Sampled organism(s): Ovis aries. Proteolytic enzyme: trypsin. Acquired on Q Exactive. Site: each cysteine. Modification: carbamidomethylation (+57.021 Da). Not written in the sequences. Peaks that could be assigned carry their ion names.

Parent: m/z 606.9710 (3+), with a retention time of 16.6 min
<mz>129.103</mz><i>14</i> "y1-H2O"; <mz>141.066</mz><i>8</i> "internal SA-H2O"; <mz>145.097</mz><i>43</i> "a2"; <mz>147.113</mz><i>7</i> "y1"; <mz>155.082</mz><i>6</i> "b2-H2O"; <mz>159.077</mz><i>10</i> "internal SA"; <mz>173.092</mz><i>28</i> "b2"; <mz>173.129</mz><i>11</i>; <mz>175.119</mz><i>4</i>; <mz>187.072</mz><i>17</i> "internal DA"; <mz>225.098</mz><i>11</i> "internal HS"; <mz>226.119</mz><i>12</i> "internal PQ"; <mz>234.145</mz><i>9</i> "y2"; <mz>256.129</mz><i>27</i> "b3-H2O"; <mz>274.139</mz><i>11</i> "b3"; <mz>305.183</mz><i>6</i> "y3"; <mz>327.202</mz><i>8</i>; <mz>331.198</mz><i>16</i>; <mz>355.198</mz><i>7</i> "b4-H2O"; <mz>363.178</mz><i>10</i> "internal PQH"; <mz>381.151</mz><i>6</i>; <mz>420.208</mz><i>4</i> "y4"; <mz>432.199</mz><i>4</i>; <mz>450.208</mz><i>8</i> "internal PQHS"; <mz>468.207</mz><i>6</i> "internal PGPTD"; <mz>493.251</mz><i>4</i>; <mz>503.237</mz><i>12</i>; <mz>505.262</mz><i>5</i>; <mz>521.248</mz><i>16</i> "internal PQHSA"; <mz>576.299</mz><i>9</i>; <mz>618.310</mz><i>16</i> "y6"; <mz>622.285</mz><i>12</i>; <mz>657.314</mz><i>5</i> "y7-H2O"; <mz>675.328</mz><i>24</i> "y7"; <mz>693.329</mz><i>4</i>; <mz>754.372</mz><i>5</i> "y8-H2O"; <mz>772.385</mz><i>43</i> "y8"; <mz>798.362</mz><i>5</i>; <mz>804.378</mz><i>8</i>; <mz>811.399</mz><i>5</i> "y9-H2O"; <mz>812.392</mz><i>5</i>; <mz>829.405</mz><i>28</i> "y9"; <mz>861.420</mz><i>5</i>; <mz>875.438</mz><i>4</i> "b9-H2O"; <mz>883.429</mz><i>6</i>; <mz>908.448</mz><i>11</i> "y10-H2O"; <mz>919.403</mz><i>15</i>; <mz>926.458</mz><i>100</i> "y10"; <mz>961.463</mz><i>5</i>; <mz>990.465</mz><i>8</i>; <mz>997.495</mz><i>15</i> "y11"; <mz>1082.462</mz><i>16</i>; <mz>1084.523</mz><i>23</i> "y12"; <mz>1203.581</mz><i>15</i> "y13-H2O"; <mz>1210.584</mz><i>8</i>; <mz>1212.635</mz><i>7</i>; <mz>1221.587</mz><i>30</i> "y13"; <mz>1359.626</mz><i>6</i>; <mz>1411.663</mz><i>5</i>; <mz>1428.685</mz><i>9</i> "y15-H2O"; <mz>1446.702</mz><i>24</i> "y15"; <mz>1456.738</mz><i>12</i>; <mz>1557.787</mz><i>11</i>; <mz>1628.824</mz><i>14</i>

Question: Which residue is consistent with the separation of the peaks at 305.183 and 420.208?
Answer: The gap amounts to 115.025; the matching residue is aspartate (D) at residue mass 115.027.

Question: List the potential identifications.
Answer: {"TATVPQHSAPGPGPTDASK": 0.99}

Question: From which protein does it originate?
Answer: Filamin A (FLNA, A0AC11E040), residues 2601 to 2619 (shared; other genes: 1).

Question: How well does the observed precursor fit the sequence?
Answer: The error is +0.2 ppm, given a calculated m/z of 606.9709.

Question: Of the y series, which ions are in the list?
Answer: y1, y2, y3, y4, y6, y7, y8, y9, y10, y11, y12, y13 and y15.